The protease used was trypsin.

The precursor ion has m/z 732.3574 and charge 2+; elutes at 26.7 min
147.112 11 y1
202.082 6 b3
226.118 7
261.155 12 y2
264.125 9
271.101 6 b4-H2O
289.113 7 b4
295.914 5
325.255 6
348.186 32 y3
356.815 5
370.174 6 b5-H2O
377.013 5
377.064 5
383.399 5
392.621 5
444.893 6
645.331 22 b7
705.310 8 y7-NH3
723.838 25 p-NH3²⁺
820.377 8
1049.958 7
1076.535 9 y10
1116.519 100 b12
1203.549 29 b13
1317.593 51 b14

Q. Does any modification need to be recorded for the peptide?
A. None to report.

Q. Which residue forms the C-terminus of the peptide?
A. Lysine [K].

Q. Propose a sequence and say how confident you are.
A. SGGSVTRPSTADSNK, almost certain

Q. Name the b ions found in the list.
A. b3, b4, b7, b12, b13 and b14.

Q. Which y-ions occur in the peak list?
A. y1, y2, y3 and y10.